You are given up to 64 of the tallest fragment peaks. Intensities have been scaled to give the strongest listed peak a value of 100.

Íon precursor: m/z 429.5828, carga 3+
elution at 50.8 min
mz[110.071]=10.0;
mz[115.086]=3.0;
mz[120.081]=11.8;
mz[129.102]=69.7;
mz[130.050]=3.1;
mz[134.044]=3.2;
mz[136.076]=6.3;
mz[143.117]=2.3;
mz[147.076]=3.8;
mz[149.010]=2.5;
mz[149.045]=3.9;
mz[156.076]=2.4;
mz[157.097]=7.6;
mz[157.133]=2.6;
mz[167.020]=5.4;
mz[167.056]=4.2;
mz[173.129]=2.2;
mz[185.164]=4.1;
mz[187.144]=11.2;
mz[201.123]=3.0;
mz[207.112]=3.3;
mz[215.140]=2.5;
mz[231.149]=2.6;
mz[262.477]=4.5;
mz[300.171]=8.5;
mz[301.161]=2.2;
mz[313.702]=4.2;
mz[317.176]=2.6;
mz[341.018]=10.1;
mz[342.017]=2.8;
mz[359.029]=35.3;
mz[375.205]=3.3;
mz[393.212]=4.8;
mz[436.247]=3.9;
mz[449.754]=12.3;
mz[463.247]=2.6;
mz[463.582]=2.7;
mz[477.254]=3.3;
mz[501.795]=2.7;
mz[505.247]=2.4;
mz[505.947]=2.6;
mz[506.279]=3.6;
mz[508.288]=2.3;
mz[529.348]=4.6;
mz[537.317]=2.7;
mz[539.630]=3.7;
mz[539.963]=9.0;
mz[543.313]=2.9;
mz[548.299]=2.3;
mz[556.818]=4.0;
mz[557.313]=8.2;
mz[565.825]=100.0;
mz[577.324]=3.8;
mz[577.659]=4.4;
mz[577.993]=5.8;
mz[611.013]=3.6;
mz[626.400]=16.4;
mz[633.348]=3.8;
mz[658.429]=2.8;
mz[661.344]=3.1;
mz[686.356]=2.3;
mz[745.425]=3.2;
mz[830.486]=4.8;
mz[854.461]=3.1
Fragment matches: 147.076 y1, 529.348 y4, 626.400 y5, 313.702 y5^2, 830.486 y7, 537.317 y9^2, 565.825 y10^2, 157.097 b2, 661.344 b7, 436.247 b9^2, 130.050 y1-NH3, 556.818 y10-H2O^2, 557.313 y10-NH3^2, 854.461 b9-NH3, 129.102 a2, 633.348 a7, 301.161 internal GSR, 120.081 F immonium
Suggested sequence: GVGSRGFPLRLQ
Match probability: 0.99
Calculated monoisotopic mass: 1285.7255 Da
Share of listed intensity explained: 53%
Bonds covered: 7 of 11
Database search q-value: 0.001
Taxon: Homo sapiens
Order not shown by the fragments: G1-V2, S4-R5, G6-F7, R10-L11

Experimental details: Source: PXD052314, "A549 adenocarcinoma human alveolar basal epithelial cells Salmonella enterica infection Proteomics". Species listed for the study: Escherichia coli and Homo sapiens. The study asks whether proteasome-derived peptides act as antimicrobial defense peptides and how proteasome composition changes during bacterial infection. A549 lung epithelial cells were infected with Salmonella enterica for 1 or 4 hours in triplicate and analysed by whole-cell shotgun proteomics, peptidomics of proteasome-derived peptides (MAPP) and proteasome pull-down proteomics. Sample details: strain: A549; material: cells. Proteolytic digestion was not part of the sample preparation. Mass spectrometer Orbitrap Exploris 480, fragmentation HCD.